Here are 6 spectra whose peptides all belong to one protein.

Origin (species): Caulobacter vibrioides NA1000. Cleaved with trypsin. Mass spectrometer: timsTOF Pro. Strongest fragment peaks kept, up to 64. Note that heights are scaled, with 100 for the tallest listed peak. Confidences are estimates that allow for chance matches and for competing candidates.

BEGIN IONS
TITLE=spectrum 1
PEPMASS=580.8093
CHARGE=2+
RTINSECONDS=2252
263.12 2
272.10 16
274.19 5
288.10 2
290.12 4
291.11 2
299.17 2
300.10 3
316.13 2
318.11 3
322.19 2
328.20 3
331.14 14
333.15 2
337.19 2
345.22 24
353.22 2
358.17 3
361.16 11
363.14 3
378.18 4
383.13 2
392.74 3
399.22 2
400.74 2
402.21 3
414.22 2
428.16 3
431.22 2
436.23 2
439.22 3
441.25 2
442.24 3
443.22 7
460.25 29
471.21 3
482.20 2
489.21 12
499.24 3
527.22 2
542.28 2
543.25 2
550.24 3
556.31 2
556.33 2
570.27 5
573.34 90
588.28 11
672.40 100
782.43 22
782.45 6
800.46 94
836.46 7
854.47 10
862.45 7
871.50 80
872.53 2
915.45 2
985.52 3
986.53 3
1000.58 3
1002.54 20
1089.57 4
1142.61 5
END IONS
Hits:
- ASMAQVLDAVR | confident, 99%
Interpreted peaks: 672.40 -> y6, 800.46 -> y7, 573.34 -> y5, 871.50 -> y8, 460.25 -> y4, 345.22 -> y3, 1002.54 -> y9, 272.10 -> b3-H2O, 331.14 -> int(MAQ), 489.21 -> b5, 361.16 -> b4, 588.28 -> b6, 854.47 -> y8-NH3, 443.22 -> y4-NH3, 782.45 -> y7-H2O, 274.19 -> y2, 570.27 -> b6-H2O, 290.12 -> b3, 1089.57 -> y10, 986.53 -> y9-NH3 iso1, 328.20 -> y3-NH3, 985.52 -> y9-NH3, 471.21 -> b5-H2O, 442.24 -> y4-H2O, 299.17 -> int(AQV), 400.74 -> y7^2+, 556.31 -> y5-NH3, 399.22 -> int(VLDA)

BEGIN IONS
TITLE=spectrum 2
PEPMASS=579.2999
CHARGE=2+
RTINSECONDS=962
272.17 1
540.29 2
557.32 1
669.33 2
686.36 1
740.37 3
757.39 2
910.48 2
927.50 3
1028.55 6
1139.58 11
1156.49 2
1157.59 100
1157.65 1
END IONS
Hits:
- ETGLAEERPR | confident, 99%
Interpreted peaks: 1157.59 -> p, 1028.55 -> y9, 740.37 -> y6-NH3, 927.50 -> y8, 669.33 -> y5-NH3, 910.48 -> y8-NH3, 757.39 -> y6, 540.29 -> y4-NH3, 686.36 -> y5, 272.17 -> y2, 557.32 -> y4

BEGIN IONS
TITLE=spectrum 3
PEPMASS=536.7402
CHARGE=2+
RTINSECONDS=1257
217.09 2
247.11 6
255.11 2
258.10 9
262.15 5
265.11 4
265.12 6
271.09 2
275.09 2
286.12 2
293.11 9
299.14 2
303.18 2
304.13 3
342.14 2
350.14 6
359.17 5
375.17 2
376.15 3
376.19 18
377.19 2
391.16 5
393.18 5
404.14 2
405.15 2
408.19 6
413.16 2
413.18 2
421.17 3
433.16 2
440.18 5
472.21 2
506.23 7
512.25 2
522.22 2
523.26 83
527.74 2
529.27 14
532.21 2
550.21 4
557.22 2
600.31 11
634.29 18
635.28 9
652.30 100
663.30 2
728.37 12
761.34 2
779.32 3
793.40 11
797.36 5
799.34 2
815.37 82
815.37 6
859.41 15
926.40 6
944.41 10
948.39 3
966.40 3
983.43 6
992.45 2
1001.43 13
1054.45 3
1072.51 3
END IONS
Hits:
- AGEYEFNSR | confident, 99%
Interpreted peaks: 652.30 -> y5, 523.26 -> y4, 815.37 -> y6, 634.29 -> y5-H2O, 376.19 -> y3, 1001.43 -> y8, 944.41 -> y7, 293.11 -> int(EY), 258.10 -> b3, 635.28 -> y5-NH3, 506.23 -> y4-NH3, 350.14 -> int(GEY), 265.12 -> int(EY-CO), 926.40 -> y7-H2O, 983.43 -> y8-H2O, 408.19 -> y6^2+, 797.36 -> y6-H2O, 393.18 -> a4, 440.18 -> int(YEF), 262.15 -> y2, 391.16 -> int(EFN), 359.17 -> y3-NH3, 550.21 -> b5, 421.17 -> b4, 527.74 -> p-H2O^2+, 532.21 -> b5-H2O

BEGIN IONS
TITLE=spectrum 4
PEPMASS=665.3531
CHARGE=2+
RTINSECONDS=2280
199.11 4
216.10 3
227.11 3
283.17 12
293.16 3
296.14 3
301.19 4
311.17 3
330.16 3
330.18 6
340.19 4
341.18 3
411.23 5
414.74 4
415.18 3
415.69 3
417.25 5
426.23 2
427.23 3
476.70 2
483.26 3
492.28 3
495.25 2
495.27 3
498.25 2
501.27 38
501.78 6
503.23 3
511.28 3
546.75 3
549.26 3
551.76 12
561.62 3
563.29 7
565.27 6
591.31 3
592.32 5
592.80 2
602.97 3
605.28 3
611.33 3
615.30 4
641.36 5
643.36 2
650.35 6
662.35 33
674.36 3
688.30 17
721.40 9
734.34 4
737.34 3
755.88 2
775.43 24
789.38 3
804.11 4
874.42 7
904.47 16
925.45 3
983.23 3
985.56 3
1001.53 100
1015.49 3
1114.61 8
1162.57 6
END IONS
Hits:
- GASLPEIASSLER | confident, 99%
Interpreted peaks: 1001.53 -> y9, 501.27 -> y9^2+, 662.35 -> y6, 775.43 -> y7, 904.47 -> y8, 721.40 -> b8-H2O, 1114.61 -> y10, 650.35 -> b7-H2O, 417.25 -> y3, 592.32 -> y11-H2O^2+, 340.19 -> int(LPE), 591.31 -> y5, 216.10 -> b3, 311.17 -> b4-H2O, 330.16 -> int(SLE), 426.23 -> b5, 498.25 -> int(PEIAS)

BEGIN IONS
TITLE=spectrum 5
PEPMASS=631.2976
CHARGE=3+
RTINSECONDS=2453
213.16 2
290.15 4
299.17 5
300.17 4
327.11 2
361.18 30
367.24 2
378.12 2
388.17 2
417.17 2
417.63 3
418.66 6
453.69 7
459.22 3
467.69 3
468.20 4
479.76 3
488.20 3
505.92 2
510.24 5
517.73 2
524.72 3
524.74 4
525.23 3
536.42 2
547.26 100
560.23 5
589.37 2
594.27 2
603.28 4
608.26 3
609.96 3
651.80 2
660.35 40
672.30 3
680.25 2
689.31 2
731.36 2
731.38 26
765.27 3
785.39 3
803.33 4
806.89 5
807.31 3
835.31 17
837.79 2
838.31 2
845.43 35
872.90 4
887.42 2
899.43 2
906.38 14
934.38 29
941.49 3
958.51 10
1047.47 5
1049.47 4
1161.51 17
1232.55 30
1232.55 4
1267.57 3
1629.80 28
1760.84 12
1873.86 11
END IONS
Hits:
- MMDDRDAVLNALWADR | confident, 99%
Interpreted peaks: 547.26 -> y4, 660.35 -> y5, 845.43 -> y7, 361.18 -> y3, 1232.55 -> b11, 934.38 -> b8, 1629.80 -> y14, 731.38 -> y6, 835.31 -> b7, 1161.51 -> b10, 906.38 -> a8, 1760.84 -> y15, 958.51 -> y8, 1047.47 -> b9, 806.89 -> y14-NH3^2+, 290.15 -> y2, 300.17 -> int(LW), 608.26 -> b11-NH3^2+, 467.69 -> b8^2+, 941.49 -> y8-NH3, 479.76 -> y8^2+, 807.31 -> a7, 213.16 -> int(VL), 378.12 -> b3

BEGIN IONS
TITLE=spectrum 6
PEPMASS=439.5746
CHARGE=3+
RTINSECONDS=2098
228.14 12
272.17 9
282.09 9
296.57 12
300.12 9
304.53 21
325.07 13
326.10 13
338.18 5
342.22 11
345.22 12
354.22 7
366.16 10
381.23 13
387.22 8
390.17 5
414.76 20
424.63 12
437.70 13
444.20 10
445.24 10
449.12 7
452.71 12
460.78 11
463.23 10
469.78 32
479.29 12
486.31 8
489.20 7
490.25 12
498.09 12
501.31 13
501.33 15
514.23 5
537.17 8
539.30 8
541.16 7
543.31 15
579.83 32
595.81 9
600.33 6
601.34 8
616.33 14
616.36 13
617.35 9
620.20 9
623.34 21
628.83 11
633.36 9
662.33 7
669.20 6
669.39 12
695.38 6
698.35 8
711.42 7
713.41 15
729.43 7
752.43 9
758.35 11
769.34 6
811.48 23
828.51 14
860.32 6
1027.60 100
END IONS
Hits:
- ASMAQVLDAVRR | confident, 99%
Interpreted peaks: 1027.60 -> y9, 469.78 -> y8-H2O^2+, 579.83 -> y10^2+, 811.48 -> y7-NH3, 623.34 -> y11^2+, 414.76 -> y7^2+, 501.33 -> y4, 828.51 -> y7, 616.36 -> y5, 711.42 -> y6-H2O, 729.43 -> y6

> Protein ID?
Endolytic murein transglycosylase (mltG, A0A0H3C7B6).

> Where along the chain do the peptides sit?
GASLPEIASSLER (74-86), AGEYEFNSR (111-119), ASMAQVLDAVR (120-130), ASMAQVLDAVRR (120-131), MMDDRDAVLNALWADR (192-207), ETGLAEERPR (229-238).

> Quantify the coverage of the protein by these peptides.
They cover 16% of the protein, 60 of its 366 residues.